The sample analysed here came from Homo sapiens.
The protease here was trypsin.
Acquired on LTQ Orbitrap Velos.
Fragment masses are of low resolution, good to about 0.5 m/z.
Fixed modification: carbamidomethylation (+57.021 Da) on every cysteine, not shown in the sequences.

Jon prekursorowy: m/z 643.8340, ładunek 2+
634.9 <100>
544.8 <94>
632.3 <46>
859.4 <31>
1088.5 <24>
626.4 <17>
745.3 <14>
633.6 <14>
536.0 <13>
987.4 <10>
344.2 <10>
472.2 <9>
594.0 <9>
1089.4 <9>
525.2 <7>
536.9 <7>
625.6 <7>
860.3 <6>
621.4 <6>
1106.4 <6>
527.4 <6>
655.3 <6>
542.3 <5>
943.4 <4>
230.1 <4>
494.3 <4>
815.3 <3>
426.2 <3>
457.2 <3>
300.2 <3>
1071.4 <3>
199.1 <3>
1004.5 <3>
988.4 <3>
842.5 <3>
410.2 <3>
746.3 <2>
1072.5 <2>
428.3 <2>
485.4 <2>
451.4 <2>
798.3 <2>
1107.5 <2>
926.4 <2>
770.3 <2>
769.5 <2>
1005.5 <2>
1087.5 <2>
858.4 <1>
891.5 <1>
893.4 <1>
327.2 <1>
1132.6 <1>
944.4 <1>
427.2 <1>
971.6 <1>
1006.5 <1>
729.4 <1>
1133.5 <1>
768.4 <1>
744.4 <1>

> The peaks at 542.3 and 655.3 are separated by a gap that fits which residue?
gap=113.0; residue=leucine or isoleucine (L/I); residue mass=113.1

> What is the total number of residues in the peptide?
Number of residues: 10.

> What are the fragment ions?
634.9  precursor-H2O^2
544.8  y8^2
632.3  y4
859.4  y6
1088.5  y8
745.3  y5
536.0  y8-H2O^2
987.4  y7
344.2  y2
472.2  y3
594.0  y9^2
525.2  b5-NH3
860.3  y6 M+1
1106.4  b9
655.3  b6
542.3  b5
943.4  b8
494.3  y7^2
815.3  b7
300.2  b3
1071.4  y8-NH3
199.1  b2
988.4  y7 M+1
410.2  b4-H2O
746.3  y5 M+1
428.3  b4
798.3  b7-NH3
1107.5  b9 M+1
944.4  b8 M+1

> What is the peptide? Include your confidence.
VVTQNICQYR(+6.02) - 0.99

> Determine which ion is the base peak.
m/z 634.9: precursor-H2O^2, the whole peptide after loss of water.

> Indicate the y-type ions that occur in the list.
y2, y3, y4, y5, y6, y7, y8 and y9.

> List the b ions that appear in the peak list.
b2, b3, b4, b5, b6, b7, b8 and b9.